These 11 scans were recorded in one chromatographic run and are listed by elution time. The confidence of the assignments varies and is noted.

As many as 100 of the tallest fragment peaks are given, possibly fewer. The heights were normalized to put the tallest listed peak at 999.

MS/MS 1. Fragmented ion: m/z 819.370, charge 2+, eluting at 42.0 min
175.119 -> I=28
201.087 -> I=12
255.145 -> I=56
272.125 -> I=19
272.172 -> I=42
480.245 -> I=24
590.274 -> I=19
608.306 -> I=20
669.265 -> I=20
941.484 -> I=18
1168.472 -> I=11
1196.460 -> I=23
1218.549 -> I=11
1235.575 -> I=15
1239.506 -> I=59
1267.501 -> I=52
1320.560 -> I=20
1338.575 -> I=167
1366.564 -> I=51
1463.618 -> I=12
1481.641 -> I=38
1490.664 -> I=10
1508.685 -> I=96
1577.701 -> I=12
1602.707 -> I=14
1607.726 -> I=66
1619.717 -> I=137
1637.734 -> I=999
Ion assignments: nothing assigned
Plausible peptides: none found

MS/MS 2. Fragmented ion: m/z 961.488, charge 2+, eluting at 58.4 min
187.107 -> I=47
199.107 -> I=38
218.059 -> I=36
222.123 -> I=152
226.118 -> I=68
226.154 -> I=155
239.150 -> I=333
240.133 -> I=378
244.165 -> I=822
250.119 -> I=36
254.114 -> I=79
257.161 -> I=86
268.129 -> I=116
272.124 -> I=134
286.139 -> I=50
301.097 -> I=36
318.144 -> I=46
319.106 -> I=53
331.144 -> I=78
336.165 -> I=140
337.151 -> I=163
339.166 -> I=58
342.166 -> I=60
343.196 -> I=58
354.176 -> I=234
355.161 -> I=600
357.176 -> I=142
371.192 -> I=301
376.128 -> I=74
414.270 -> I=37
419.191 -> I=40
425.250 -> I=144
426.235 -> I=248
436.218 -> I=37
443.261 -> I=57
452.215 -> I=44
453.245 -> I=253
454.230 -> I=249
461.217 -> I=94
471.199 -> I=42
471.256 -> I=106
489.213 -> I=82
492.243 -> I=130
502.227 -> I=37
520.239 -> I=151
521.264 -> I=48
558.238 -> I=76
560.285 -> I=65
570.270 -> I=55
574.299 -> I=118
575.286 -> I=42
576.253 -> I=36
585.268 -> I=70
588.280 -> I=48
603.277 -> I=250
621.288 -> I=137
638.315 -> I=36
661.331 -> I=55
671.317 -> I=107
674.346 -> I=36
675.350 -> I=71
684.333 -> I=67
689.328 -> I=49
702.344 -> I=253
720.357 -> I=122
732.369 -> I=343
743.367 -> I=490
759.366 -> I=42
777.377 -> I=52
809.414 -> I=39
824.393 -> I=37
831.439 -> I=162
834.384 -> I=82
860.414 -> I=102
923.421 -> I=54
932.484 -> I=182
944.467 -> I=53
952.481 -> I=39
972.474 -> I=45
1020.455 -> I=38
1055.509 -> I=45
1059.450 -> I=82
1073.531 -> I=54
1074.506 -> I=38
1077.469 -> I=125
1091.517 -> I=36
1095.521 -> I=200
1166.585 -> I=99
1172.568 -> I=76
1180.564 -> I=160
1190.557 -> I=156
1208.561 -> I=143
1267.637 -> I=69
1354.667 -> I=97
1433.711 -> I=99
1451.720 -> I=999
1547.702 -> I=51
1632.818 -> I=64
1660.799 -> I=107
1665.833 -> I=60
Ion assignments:
1451.72: y14
244.17: y2
355.16: b3-NH3
240.13: b2-NH3
732.37: y7
239.15: b2-H2O
453.25: b4-H2O
454.23: b4-NH3
354.18: b3-H2O
932.48: y9
831.44: y8
226.15: y2-H2O
520.24: internal-PSTAY
357.18: internal-PSTA
621.29: internal-PSTAYT
574.30: y5
268.13: internal-PST-H2O
1660.80: b16-H2O
471.26: b4
1433.71: y14-H2O
1166.59: y11
1354.67: y13
257.16: b2
331.14: internal-C[+57.0215]GI
376.13: internal-GTC[+57.0215]G
675.35: y6
1267.64: y12
343.20: internal-KDV
443.26: a4
1073.53: b10-H2O
319.11: internal-GTC[+57.0215]
1547.70: b15-H2O
286.14: internal-PST
972.47: b9-H2O
575.29: y11-NH3^2
952.48: p-H2O^2
809.41: b8-H2O
1074.51: b10-NH3
414.27: y4
218.06: internal-C[+57.0215]G
301.10: internal-GTC[+57.0215]-H2O
638.32: b6-NH3
Plausible peptides:
  QKDVPSTAYTVGTC[+57.0215]GIPK | 0.99
Share of listed intensity explained: 55% | Bonds covered: 12 of 17 | Protein: Uncharacterized protein (g.10004, A0A1B6F503) | Protein positions: 30-47 | Cleavage: one end was not made by the enzyme | Order taken from the database: Q1-K2, D3-V4, A8-Y9, G15-I16, P17-K18

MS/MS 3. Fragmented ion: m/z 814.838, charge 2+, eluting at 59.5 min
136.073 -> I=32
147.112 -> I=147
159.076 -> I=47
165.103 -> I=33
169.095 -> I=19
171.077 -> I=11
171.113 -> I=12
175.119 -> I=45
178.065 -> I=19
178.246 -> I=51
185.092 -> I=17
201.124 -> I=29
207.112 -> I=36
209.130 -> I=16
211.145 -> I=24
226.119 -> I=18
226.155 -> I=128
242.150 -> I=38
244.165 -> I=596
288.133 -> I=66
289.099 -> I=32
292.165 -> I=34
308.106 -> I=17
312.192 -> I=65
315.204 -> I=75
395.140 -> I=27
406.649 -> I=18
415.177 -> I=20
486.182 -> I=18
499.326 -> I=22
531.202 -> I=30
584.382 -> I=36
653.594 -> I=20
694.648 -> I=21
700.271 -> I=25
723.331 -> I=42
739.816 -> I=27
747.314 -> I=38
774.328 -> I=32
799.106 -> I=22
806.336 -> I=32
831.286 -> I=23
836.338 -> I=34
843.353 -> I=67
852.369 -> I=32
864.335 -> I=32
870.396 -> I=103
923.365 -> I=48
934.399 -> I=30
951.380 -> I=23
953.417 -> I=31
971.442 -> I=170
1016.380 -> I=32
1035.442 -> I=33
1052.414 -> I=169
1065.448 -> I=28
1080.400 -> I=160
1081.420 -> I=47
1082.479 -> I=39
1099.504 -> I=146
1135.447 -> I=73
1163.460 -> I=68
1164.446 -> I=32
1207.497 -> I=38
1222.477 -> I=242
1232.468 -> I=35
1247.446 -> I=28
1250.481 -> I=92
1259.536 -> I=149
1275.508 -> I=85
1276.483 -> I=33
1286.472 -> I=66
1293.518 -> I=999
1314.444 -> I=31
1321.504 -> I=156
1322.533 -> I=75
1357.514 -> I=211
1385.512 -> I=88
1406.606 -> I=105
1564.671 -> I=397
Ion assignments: nothing assigned
Plausible peptides: unknown

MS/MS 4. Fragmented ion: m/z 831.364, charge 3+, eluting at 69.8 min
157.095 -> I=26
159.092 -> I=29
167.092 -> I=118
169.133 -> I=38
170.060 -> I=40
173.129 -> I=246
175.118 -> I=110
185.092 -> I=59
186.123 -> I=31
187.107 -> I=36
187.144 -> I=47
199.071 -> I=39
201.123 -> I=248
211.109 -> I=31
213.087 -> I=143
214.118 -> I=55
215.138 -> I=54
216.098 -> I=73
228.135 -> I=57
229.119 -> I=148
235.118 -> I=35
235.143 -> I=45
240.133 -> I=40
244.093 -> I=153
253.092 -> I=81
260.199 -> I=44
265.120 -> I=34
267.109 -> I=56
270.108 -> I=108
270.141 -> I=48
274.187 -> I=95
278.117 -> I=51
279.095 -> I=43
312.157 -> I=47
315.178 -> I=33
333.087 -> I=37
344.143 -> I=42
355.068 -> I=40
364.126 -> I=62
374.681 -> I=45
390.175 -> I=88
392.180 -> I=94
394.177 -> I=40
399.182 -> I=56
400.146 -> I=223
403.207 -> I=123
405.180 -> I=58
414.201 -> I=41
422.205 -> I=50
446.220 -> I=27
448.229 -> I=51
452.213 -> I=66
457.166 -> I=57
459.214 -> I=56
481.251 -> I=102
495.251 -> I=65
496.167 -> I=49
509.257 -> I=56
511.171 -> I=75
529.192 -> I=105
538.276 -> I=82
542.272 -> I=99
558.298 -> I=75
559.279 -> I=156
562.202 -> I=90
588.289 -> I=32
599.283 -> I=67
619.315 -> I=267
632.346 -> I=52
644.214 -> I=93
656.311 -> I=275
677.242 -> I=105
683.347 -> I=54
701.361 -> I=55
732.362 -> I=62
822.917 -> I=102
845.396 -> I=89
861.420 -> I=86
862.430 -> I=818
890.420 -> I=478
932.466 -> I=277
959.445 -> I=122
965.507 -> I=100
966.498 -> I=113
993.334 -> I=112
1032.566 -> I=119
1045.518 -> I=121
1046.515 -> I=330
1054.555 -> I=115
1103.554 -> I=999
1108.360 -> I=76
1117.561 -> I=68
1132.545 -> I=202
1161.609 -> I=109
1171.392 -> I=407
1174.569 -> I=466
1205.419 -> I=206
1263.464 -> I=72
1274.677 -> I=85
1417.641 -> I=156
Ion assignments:
862.43: a7
890.42: b7
1174.57: b10
656.31: b5
201.12: b2
173.13: a2
400.15: y3
1205.42: y10
993.33: y8
270.11: internal-PDG
529.19: y4
677.24: internal-PDGYED
542.27: b4
644.21: y5
1108.36: y9
511.17: y4-H2O
495.25: b8^2
632.35: internal-PHVNAL
448.23: internal-NPHV
Plausible peptides:
  SLFH[+57.0215]NPHVNALPDGYEDEHDE | 0.45
  [+57.0215]-SLFHNPHVNALPDGYEDEHDE | 0.30
Localization is not certain.

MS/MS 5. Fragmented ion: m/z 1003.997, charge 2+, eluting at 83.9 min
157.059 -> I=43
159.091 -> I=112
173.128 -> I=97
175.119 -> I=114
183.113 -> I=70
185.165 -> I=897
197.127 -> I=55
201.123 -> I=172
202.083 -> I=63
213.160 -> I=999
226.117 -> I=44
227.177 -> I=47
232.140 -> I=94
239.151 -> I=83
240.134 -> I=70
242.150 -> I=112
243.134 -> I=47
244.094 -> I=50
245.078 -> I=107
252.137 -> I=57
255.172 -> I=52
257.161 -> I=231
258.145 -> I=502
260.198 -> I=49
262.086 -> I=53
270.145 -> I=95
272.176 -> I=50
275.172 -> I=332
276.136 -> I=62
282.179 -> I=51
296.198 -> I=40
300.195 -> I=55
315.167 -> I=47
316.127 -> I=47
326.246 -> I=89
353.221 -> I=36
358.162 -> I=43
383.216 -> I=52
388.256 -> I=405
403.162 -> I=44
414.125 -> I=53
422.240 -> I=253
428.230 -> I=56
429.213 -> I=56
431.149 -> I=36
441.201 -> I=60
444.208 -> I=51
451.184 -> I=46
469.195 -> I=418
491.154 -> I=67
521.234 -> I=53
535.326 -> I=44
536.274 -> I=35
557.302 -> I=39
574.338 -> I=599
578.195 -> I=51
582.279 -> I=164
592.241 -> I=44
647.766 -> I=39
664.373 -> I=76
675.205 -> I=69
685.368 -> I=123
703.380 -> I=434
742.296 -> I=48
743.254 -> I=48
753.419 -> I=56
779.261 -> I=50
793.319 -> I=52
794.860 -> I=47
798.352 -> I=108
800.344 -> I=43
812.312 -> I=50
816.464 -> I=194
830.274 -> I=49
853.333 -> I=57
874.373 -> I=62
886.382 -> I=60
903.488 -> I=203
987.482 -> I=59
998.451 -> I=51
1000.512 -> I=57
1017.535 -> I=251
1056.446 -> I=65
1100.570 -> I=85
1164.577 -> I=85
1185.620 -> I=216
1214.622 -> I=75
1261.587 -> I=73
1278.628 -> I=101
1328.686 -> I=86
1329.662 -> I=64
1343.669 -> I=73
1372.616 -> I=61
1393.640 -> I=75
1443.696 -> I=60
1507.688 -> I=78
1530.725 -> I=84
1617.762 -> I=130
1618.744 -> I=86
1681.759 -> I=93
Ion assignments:
213.16: b2
185.17: a2
574.34: y4
258.15: y2-NH3
703.38: y5
388.26: y3
275.17: y2
1017.54: y8
257.16: y2-H2O
903.49: y7
816.46: y6
201.12: internal-IS
1617.76: y14-CH4SO
685.37: y5-H2O
242.15: internal-LQ
159.09: imm W
1278.63: y10
173.13: internal-IS-CO
1681.76: y14
326.25: b3
1100.57: y9-CH4SO
1164.58: y9
1530.73: y13-CH4SO
1507.69: y12
1393.64: y11
1214.62: y10-CH4SO
1261.59: y10-NH3
183.11: internal-IS-H2O
491.15: internal-NN[+0.9840]NM[+15.9949]
202.08: internal-SN
1443.70: y12-CH4SO
1000.51: y8-NH3
428.23: internal-WLQ
429.21: internal-IEW
300.20: internal-VIS
262.09: internal-NM[+15.9949]
444.21: internal-NSIE
315.17: internal-NSI
243.13: internal-IE
557.30: y4-NH3
Plausible peptides:
  IVISSNN[+0.9840]NM[+15.9949]NSIEWLQK | 0.90
  IVISSN[+0.9840]NNM[+15.9949]NSIEWLQK | 0.05
Localization is not certain.
Share of listed intensity explained: 63% | Bonds covered: 13 of 16 | Protein: Cytochrome c oxidase subunit 1 (Q2TIG8) | Protein positions: 238-254 | Order taken from the database: I1-V2, Q16-K17

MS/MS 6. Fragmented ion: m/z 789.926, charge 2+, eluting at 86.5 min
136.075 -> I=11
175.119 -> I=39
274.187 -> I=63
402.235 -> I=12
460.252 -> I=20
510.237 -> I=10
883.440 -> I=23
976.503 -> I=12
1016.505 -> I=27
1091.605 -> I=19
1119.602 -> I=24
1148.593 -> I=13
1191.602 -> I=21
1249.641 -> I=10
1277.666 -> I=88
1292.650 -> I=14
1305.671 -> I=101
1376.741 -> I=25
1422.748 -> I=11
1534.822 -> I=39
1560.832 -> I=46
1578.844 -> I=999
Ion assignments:
1578.84: p
1305.67: b13
1277.67: a13
274.19: y2
175.12: y1
1119.60: b11
1191.60: y11-NH3
460.25: y4
1091.61: a11
1292.65: y12-NH3
976.50: y9-NH3
1422.75: y13
Plausible peptides:
  GVLTSQLGLVEGEVR with a sodium ion in place of a proton (+21.982 Da) (unlocalised) | 0.40

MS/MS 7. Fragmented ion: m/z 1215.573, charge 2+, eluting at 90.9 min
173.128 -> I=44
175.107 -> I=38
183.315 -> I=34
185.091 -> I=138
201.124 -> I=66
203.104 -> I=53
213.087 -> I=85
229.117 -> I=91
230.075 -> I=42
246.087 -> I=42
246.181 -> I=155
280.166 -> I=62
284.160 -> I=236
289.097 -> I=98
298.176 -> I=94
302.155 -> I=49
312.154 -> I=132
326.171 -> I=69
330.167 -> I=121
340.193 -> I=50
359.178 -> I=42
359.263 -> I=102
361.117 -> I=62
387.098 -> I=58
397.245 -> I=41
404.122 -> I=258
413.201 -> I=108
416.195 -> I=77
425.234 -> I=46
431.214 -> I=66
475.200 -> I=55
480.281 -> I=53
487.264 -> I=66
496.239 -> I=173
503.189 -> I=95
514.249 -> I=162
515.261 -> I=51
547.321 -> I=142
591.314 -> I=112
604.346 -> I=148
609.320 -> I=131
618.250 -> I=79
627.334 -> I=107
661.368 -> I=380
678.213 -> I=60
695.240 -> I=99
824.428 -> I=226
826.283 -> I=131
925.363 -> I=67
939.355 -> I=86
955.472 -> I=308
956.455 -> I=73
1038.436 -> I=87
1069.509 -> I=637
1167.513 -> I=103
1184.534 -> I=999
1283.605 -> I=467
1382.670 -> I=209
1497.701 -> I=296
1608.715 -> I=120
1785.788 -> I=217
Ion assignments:
1184.53: y11
1069.51: y10
1283.61: y12
661.37: y7
955.47: y9
1497.70: y14
404.12: internal-C[+57.0215]QD
284.16: b3-H2O
824.43: y8
1785.79: y16
1382.67: y13
514.25: b5-H2O
246.18: y2
604.35: y6
547.32: y5
185.09: b2-H2O
312.15: internal-TVE-H2O
330.17: internal-TVE
1608.72: y15-NH3
413.20: b4-H2O
627.33: b6-H2O
1167.51: y11-NH3
359.26: y3
289.10: internal-C[+57.0215]Q
503.19: internal-C[+57.0215]QDV
229.12: internal-VE
431.21: b4
201.12: internal-TV
361.12: internal-N[+0.9840]NM
203.10: b2
173.13: internal-TV-CO
230.08: internal-N[+0.9840]N
175.11: a2
Plausible peptides:
  TTVETLC[+57.0215]QDVVN[+0.9840]NMYGGGMIVK | 0.90
  TTVETLC[+57.0215]QDVVNN[+0.9840]MYGGGMIVK | 0.10
Localization is not certain.
Share of listed intensity explained: 76% | Bonds covered: 15 of 21 | Protein: Uncharacterized protein (g.14810, A0A1B6EMM2) | Protein positions: 116-137 | Order taken from the database: V3-E4, T5-L6, C7-Q8, G18-M19, V21-K22

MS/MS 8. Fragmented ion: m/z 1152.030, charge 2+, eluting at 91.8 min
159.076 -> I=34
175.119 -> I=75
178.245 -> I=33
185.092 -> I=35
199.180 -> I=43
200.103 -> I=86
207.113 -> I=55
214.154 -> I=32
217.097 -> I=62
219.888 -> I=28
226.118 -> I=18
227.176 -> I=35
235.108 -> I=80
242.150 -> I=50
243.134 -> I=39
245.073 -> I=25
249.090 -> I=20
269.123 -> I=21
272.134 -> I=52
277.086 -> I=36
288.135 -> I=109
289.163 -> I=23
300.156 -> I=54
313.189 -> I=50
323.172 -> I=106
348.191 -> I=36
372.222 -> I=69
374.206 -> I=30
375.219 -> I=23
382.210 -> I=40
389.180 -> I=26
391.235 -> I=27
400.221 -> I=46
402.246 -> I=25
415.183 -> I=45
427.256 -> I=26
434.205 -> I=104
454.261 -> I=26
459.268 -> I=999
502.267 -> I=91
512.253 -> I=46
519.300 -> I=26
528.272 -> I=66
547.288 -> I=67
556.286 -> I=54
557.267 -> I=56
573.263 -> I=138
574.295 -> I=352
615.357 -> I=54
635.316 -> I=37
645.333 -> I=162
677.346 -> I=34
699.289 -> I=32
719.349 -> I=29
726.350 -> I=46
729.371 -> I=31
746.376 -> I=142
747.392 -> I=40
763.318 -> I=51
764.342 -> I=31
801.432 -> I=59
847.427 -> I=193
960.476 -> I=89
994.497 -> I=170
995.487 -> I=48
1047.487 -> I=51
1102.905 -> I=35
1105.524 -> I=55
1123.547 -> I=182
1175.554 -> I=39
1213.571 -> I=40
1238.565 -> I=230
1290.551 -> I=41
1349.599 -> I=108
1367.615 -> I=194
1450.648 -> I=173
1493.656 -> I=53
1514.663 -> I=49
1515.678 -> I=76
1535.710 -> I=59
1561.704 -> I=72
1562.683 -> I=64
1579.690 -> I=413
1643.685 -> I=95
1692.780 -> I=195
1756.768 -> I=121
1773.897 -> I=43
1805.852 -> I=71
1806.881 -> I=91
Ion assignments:
459.27: y4
1579.69: y14-CH4SO
574.30: y5
1238.57: y11
1692.78: y15-CH4SO
1367.62: y12
847.43: y8
1123.55: y10
1450.65: y13-CH4SO
994.50: y9
645.33: y6
746.38: y7
1756.77: y15
288.14: b3-H2O
1349.60: y12-H2O
434.21: b4
1643.69: y14
200.10: internal-AQ
235.11: b2
175.12: y1
1805.85: y16-CH4SO
547.29: b5
217.10: b2-H2O
557.27: y5-NH3
207.11: a2
1105.52: y10-H2O
272.13: y2-NH3
1047.49: b9-H2O
313.19: internal-AQL
242.15: internal-QL
400.22: internal-SAQL
199.18: internal-LL-CO
243.13: internal-LE
277.09: internal-EM[+15.9949]
227.18: internal-LL
159.08: internal-SA
214.15: internal-QL-CO
402.25: y3
289.16: y2
249.09: internal-EM[+15.9949]-CO
Plausible peptides:
  FSAQLLEM[+15.9949]EDEFTTAN[+0.9840]GLNR | 0.99
Share of listed intensity explained: 69% | Bonds covered: 16 of 19 | Protein: Uncharacterized protein (g.15525, A0A1B6F860) | Protein positions: 47-66 | Order taken from the database: F1-S2, A3-Q4, E7-M8

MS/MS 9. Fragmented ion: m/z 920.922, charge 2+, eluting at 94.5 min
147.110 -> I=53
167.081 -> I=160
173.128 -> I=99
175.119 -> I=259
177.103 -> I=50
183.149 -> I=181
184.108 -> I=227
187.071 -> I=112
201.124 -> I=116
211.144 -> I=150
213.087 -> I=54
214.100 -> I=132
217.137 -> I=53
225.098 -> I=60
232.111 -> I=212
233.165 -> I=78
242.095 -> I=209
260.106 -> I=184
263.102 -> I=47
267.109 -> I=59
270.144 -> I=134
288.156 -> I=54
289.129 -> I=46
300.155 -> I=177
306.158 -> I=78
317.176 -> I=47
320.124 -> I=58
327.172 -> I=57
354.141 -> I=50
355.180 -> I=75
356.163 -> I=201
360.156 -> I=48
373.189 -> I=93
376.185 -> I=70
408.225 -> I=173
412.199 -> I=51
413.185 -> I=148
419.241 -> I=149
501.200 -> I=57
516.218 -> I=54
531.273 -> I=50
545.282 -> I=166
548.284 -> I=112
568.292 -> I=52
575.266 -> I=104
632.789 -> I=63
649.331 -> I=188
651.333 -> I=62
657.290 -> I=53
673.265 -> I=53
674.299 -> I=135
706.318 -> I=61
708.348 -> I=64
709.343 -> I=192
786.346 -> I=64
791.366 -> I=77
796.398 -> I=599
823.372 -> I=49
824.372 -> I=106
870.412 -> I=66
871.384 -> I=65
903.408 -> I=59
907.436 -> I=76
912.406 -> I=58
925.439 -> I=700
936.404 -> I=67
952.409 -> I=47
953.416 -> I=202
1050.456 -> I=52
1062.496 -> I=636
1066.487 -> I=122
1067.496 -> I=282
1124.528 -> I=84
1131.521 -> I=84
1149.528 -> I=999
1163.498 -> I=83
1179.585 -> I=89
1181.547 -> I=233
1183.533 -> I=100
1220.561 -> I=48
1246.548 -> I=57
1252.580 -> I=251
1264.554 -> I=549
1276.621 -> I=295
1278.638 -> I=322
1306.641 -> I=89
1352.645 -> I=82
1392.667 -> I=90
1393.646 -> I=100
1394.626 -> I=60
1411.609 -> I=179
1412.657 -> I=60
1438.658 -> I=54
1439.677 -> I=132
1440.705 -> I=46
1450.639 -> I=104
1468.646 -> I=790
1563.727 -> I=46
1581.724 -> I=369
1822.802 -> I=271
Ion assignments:
1149.53: y9
1468.65: y12
925.44: y7
1062.50: y8
796.40: y6
1264.55: y10
1581.72: y13
175.12: y1
232.11: a2
242.10: b2-H2O
356.16: b3-NH3
649.33: y5
260.11: b2
1411.61: y11
419.24: y3
413.19: b4-NH3
674.30: b6-H2O
548.28: y4
575.27: y9^2
1450.64: y12-H2O
373.19: b3
1131.52: y9-H2O
306.16: y2
791.37: y13^2
907.44: y7-H2O
355.18: b3-H2O
632.79: y10^2
706.32: y11^2
225.10: internal-SH
267.11: internal-HE
320.12: internal-GFD
912.41: p-NH3^2
1246.55: y10-H2O
412.20: b4-H2O
354.14: internal-SHE
263.10: internal-FD
1563.73: y13-H2O
289.13: y2-NH3
Plausible peptides:
  QMLGFDSHEFTELMR | 0.99
Share of listed intensity explained: 54% | Bonds covered: 13 of 14 | Protein: Citrate synthase (g.23397, A0A1B6FW63) | Protein positions: 244-258 | Cleavage: one end was not made by the enzyme | Order taken from the database: Q1-M2

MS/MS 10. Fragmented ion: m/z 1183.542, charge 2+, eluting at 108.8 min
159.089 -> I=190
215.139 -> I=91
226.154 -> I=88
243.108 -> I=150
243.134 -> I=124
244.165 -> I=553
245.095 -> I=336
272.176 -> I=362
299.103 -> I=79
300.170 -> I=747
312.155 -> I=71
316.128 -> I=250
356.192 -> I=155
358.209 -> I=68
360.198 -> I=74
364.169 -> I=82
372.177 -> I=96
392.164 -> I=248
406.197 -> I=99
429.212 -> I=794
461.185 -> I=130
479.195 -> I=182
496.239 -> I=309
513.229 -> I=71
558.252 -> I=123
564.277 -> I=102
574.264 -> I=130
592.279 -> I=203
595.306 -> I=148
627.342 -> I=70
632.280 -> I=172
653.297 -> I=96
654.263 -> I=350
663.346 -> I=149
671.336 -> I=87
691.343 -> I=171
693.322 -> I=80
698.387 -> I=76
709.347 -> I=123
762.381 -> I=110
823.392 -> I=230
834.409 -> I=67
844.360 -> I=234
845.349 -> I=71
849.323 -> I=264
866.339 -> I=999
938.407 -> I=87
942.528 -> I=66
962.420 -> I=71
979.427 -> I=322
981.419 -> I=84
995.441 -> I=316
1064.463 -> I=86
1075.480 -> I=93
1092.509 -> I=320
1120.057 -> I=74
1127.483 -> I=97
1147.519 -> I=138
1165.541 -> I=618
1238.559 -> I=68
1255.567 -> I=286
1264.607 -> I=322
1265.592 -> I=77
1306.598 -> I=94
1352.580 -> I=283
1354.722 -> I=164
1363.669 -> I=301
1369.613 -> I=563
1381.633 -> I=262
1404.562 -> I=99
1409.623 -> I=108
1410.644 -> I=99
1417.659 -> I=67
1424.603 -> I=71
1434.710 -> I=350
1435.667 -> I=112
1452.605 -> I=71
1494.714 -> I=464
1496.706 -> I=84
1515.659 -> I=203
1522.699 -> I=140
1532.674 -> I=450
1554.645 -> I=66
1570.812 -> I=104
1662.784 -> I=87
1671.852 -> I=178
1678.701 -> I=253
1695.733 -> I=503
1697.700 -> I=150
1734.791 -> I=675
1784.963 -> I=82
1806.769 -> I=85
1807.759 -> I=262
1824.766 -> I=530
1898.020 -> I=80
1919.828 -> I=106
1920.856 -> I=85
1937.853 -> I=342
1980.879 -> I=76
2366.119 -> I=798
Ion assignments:
866.34: y7
429.21: b3
300.17: b2
1734.79: b13
1369.61: y11
244.17: y2
1824.77: y14
1695.73: y13
1532.67: y12
272.18: a2
1937.85: y15
979.43: y8
1092.51: y9
1255.57: y10
1352.58: y11-NH3
849.32: y7-NH3
1807.76: y14-NH3
1678.70: y13-NH3
316.13: internal-WE
1515.66: y12-NH3
159.09: imm W
632.28: y5
243.13: internal-EL
558.25: internal-WELE
1919.83: y15-H2O
406.20: internal-LEY
372.18: internal-ELE
1075.48: y9-NH3
215.14: internal-EL-CO
226.15: y2-H2O
671.34: b5
1920.86: y15-NH3
1806.77: y14-H2O
1238.56: y10-NH3
358.21: y3
834.41: b6
Plausible peptides:
  IWELEYYNYLLPDC[+57.0215]NNPK plus a sodium ion in place of a proton (+21.982 Da), site not determined | 0.90
Protein: Uncharacterized protein (g.14322, A0A1B6EY59) | Protein positions: 83-100

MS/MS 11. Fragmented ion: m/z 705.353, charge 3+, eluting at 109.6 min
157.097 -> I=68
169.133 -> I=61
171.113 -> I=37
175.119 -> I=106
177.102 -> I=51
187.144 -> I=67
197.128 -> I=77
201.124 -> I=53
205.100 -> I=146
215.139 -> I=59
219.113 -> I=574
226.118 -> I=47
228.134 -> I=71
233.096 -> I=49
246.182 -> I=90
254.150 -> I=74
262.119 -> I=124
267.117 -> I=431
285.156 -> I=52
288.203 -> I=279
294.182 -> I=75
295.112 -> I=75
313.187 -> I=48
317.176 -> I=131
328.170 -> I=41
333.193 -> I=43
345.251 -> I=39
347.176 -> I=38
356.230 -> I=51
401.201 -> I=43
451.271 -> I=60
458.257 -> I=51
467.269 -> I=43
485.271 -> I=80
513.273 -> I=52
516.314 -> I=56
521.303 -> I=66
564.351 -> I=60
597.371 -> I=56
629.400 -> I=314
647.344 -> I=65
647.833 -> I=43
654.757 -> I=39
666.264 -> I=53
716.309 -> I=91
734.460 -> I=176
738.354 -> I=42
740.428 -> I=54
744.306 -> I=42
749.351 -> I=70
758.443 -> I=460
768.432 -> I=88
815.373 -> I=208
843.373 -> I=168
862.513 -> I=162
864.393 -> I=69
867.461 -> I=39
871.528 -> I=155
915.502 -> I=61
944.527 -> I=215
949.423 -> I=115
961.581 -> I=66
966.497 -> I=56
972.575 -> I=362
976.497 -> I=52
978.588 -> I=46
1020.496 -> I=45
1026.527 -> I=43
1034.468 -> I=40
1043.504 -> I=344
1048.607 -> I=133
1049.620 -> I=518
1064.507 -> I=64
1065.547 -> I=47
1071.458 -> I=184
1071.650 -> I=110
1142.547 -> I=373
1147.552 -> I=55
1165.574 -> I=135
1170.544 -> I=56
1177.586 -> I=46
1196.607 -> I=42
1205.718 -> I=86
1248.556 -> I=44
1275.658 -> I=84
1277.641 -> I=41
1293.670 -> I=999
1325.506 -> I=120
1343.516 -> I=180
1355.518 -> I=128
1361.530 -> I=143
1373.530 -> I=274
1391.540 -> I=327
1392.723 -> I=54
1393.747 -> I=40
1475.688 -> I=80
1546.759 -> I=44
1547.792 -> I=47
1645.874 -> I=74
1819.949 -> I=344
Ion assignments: nothing assigned
Plausible peptides: no peptide assigned

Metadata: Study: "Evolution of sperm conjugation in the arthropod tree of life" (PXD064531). Experimental condition: organism: Cuerna striata; material: spermatostyles (pooled from several males); extract: SDS-PAGE gel slice, in-gel tryptic digest; fraction: gel slice 4. Cleaved with trypsin. Instrument used: Orbitrap Fusion Lumos.